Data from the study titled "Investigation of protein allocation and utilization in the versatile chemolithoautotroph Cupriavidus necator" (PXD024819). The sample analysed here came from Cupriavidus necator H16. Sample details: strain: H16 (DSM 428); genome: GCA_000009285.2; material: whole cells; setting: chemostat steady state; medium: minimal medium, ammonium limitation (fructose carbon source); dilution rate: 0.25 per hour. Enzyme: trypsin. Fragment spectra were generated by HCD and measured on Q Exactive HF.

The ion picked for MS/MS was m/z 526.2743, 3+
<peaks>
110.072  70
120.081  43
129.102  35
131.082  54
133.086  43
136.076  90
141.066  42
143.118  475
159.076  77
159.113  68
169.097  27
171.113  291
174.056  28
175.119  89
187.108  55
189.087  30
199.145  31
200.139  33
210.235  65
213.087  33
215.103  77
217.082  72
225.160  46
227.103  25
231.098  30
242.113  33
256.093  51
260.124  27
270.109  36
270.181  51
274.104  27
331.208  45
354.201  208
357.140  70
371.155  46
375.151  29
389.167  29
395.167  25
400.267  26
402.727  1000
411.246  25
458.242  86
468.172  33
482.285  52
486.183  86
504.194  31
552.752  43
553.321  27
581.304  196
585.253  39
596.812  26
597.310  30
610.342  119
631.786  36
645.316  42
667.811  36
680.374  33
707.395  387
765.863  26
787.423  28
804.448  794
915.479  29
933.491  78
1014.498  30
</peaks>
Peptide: GLVDTGTEPPGAAHVR 99%
Intensity explained: 77% | Backbone bonds with an ion: 11 of 15 | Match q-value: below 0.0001 | Protein: Hydrogenase maturation factor HypB (hypB, P31902) | Protein positions: 28-43 | Precursor neutral mass: 1575.801 Da | Order not fixed by the main ion series: G1-L2, T5-T7, H14-V15
What each peak is: imm(H) = 110.072, int(TG-CO) = 131.082, int(TG-H2O) = 141.066, a_2 = 143.118, int(TG) = 159.076, b_2 = 171.113, y_1 = 175.119, int(VD-CO) = 187.108, int(DT-CO) = 189.087, int(TE-H2O) = 213.087, int(VD) = 215.103, int(DT) = 217.082, int(EP) = 227.103, int(TE) = 231.098, int(TGT-H2O) = 242.113, int(DTG-H2O) = 256.093, int(TGT) = 260.124, b_3 = 270.181, int(DTG) = 274.104, y_7 2+ = 354.201, int(DTGT) = 375.151, int(TGTE) = 389.167, y_8 2+ = 402.727, y_3 = 411.246, y_9-H2O 2+ = 458.242, y_4 = 482.285, y_5 = 553.321, y_12 2+ = 596.812, y_12 2+ iso1 = 597.310, y_6 = 610.342, y_13-H2O 2+ = 645.316, y_7 = 707.395, y_8-NH3 = 787.423, y_8 = 804.448, y_9-H2O = 915.479, y_9 = 933.491